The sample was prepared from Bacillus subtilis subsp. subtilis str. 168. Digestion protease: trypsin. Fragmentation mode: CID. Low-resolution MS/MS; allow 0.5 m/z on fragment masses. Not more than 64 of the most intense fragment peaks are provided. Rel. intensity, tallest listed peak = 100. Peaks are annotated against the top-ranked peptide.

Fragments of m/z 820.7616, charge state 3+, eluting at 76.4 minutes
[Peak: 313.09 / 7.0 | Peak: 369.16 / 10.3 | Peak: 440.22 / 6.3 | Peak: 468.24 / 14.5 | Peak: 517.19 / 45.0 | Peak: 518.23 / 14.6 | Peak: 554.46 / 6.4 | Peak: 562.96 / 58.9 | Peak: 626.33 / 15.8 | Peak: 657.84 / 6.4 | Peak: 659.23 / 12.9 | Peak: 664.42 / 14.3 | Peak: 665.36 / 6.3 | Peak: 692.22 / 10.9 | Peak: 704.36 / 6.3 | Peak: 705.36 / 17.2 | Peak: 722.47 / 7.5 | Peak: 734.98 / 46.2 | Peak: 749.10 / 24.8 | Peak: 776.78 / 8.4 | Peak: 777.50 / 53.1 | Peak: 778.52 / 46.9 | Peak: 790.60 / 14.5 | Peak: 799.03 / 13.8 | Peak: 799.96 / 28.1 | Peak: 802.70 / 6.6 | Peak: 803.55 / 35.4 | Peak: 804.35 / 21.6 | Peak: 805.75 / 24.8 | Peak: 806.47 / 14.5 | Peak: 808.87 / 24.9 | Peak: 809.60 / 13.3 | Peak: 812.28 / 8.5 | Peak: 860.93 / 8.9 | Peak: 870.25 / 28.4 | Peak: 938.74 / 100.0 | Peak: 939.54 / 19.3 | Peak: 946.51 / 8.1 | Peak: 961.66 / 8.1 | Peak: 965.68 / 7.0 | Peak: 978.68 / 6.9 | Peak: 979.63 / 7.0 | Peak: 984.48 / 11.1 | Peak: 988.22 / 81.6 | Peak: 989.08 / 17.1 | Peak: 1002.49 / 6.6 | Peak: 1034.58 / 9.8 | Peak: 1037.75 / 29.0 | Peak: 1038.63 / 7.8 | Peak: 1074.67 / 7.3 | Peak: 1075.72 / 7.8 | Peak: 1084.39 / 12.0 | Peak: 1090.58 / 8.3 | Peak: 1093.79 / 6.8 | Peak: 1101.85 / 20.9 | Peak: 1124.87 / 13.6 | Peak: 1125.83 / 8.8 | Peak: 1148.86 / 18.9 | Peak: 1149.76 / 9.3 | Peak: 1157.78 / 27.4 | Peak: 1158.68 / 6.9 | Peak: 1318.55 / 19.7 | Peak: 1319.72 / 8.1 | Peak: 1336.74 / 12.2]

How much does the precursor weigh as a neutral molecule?
Evaluating 3 × (m/z − 1.00728) gives 2459.263 Da.

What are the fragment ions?
1124.87 y10 | 562.96 y10(2+) | 705.36 y13(2+) +GVE | 749.10 y14(2+) +S | 805.75 y15(2+) +L | 870.25 y16(2+) +E | 938.74 y17(2+) +H | 626.33 y17(3+) | 988.22 y18(2+) +V | 659.23 y18(3+) | 1037.75 y19(2+) +V | 692.22 y19(3+) | 1101.85 y21(2+) +GA | 734.98 y21(3+) | 722.47 b7 | 1336.74 b13 | 1157.78 b22(2+) | 369.16 b4-H2O | 468.24 b5-H2O | 704.36 b7-H2O | 946.51 b9-H2O | 1090.58 b11-H2O | 1125.83 y10 M+1

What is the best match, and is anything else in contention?
EEGAVVHELSGVEPNPRLATVEK
Estimated confidence: 0.99

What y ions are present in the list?
y10, y13, y14, y15, y16, y17, y18, y19 and y21.

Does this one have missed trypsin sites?
1, after R17.